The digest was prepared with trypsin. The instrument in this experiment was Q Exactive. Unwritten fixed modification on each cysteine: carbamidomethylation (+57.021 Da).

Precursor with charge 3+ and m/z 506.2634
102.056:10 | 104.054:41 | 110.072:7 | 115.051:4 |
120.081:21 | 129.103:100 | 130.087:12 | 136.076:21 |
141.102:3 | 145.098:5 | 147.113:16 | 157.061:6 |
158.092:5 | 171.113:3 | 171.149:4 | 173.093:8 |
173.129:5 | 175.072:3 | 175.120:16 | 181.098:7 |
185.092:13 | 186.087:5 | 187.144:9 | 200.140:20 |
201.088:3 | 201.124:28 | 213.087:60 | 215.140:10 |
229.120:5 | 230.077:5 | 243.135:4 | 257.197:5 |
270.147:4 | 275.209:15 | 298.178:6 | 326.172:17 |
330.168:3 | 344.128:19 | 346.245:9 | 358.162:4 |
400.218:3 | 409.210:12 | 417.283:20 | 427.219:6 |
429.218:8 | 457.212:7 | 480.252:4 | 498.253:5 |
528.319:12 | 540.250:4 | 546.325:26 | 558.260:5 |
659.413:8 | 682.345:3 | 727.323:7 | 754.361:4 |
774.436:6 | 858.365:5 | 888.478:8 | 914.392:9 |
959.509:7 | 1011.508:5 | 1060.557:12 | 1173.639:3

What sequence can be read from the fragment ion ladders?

Precursor (3+) at m/z 506.2634: neutral mass 1515.768 Da.

Stepping through the y ions from the C-terminus, beginning from water plus a proton (19.018):
y1 147.113: +128.095 = K
y2 275.209: +128.096 = K
y3 346.245: +71.036 = A
y4 417.283: +71.038 = A
y5 546.325: +129.042 = E
y6 659.413: +113.088 = L/I
y7 774.436: +115.023 = D
y8 888.478: +114.042 = N
y9 959.509: +71.031 = A
y10 1060.557: +101.048 = T
y11 1173.639: +113.082 = L/I
From the last y ion to the intact peptide (MH+): 343.14 = a gap, not read here

b series, N-terminal residue first, counted from a proton (1.007):
b 344.128: +343.121 = a gap, not read here
b 457.212: +113.084 = L/I
b 558.260: +101.048 = T
b 858.365: +300.105 = a mass that would fit H + Y, or N + W

That gives [gap 343.121]LTANDLEAAKK; these steps do not settle the rest. Leu and Ile weigh the same, so both are written L.

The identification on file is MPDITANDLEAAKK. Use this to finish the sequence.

- MPD: calculated 343.120, observed 343.121
Whole peptide: calculated 1515.760 Da, measured 1515.768.

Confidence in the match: 0.99
Assignments: 102.056 is immonium E; 104.054 is immonium M; 129.103 is y1-H2O; 130.087 is y1-NH3; 147.113 is y1; 257.197 is y2-H2O; 275.209 is y2; 326.172 is int PDI; 330.168 is int DIT; 344.128 is b3; 346.245 is y3; 358.162 is int DLE; 400.218 is int ITAN; 417.283 is y4; 427.219 is int PDIT; 429.218 is a4; 457.212 is b4; 498.253 is int PDITA; 528.319 is y5-H2O; 540.250 is b5-H2O; 546.325 is y5; 558.260 is b5; 659.413 is y6; 774.436 is y7; 858.365 is b8; 888.478 is y8; 959.509 is y9; 1060.557 is y10; 1173.639 is y11